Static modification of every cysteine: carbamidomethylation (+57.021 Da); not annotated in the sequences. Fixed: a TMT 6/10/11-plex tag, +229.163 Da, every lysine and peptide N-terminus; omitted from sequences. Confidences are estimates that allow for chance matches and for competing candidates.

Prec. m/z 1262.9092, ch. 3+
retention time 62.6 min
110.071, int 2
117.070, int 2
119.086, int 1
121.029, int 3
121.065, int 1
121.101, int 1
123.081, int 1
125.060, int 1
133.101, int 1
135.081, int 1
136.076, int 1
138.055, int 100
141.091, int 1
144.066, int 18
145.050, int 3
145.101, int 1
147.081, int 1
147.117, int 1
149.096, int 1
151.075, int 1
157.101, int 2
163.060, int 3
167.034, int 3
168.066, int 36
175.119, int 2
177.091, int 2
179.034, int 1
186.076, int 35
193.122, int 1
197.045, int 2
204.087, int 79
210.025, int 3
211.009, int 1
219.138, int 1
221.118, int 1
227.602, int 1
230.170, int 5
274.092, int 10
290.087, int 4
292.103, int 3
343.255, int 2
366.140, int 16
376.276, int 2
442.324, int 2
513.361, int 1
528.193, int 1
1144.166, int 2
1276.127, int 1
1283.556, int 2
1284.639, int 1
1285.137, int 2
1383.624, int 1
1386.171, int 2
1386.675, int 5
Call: IVANLSGCAAVNSETLMCCLR, glycosylated (about 1216 Da of glycan, composition uncertain), taking the precursor as the M+2 isotope peak - 90%
Neutral mass: 3785.706 Da
Fragment ions:
- HexNAc fragment, 138.055
- HexNAc fragment, 144.066
- HexNAc-2H2O, 168.066
- y1, 175.119
- HexNAc-H2O, 186.076
- HexNAc, 204.087
- intact tag, 230.170
- b1, 343.255
- HexHexNAc, 366.140
- b2, 442.324
- b3, 513.361
- Hex2HexNAc, 528.193
- y10, 1283.556
- Y0++, 1284.639
- Y0++ 13C, 1285.137
- Y1++, 1386.171
- Y1++ 13C, 1386.675

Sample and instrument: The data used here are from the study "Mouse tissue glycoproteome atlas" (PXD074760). Source organism: Mus musculus. Experimental condition: strain: C57BL/6N; material: small intestine; extract: glycopeptide enriched (ZIC-HILIC); sex: 5 male and 5 female mice plus pooled reference in one TMT set. Digestion was done with trypsin. Fragmentation: HCD; instrument: Orbitrap Exploris 240.